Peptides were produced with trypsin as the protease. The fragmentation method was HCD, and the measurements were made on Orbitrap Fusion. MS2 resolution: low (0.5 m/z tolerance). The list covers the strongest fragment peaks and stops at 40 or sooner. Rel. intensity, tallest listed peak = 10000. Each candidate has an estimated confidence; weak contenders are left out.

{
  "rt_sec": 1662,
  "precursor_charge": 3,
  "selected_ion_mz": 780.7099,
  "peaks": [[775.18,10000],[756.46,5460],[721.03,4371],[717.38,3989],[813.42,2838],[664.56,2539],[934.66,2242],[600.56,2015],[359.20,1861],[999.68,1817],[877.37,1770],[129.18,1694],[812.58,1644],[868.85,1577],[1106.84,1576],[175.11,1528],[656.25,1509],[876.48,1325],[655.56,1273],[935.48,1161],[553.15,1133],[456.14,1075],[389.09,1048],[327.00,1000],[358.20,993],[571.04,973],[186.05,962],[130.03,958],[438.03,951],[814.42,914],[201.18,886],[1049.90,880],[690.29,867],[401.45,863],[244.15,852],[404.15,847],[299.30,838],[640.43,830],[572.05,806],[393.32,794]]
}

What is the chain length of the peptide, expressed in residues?
Number of residues: 22.

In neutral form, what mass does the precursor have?
Neutral mass = 3 × (m/z − 1.00728) = 2339.108 Da.

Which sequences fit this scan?
QGGTEDQLAIQGPEDNTARPSR
Assignment confidence: 99%

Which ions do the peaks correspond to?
{"175.11": "y1", "186.05": "b2", "244.15": "y2-H2O", "359.20": "y3", "401.45": "y7++", "456.14": "b5-NH3", "600.56": "y11++", "664.56": "y12++", "721.03": "y13++", "756.46": "y14++", "813.42": "y15++", "877.37": "y16++", "934.66": "y17++", "1049.90": "y19++", "1106.84": "y21++"}

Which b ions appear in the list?
b2.

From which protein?
Uncharacterized protein LOC495425 isoform X1 (mlf2.S, A0A8J0T501), residues 239 to 260 (shared; other genes: 1).